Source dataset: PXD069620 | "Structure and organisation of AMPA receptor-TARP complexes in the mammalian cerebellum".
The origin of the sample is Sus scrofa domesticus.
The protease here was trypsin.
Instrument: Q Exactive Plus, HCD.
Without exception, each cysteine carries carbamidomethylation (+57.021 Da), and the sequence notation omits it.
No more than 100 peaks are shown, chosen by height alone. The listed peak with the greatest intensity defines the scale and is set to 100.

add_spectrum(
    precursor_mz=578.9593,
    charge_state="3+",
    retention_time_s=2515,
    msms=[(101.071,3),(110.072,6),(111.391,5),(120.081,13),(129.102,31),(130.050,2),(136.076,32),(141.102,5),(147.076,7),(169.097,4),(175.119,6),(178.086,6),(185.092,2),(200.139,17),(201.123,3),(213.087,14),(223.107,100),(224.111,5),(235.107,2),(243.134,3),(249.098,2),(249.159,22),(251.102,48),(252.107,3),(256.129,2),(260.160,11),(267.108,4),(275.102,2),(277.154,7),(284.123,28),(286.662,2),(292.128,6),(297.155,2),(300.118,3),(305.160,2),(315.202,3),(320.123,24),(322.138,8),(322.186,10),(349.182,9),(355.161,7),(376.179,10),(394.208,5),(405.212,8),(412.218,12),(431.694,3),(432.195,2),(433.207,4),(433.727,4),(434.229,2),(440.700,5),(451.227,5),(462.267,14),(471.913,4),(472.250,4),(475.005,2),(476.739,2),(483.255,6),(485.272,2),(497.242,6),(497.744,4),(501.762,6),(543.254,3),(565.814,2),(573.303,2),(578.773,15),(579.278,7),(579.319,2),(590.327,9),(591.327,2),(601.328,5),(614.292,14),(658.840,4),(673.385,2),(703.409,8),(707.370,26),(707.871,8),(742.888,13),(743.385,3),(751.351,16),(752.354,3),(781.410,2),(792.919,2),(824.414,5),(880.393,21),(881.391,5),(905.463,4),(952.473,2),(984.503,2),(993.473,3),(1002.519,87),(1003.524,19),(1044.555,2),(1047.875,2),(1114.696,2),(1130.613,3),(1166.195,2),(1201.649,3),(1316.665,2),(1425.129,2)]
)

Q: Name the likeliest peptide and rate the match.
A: SYAPDAKPSDLQLSSR (0.99)

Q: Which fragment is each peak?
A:
175.119 y1
349.182 y3
462.267 y4
590.327 y5
703.409 y6
905.463 y8
1002.519 y9
501.762 y9^2+
1130.613 y10
565.814 y10^2+
1201.649 y11
601.328 y11^2+
1316.665 y12
658.840 y12^2+
707.370 y13^2+
471.913 y13^3+
742.888 y14^2+
824.414 y15^2+
251.102 b2
322.138 b3
573.303 y5-NH3
286.662 y5-H2O^2+
984.503 y9-H2O
223.107 a2
141.102 int(AP-CO)
169.097 int(AP)
185.092 int(PS)
200.139 int(AK)
201.123 int(LS)
213.087 int(PD)
235.107 int(YA)
284.123 int(APD)
300.118 int(PSD)
355.161 int(APDA)
412.218 int(PDAK)
101.071 Imm-Q
136.076 Imm-Y
224.111 a2 isotope
252.107 b2 isotope
472.250 y13^3+ isotope
591.327 y5 isotope
707.871 y13^2+ isotope
743.385 y14^2+ isotope
1003.524 y9 isotope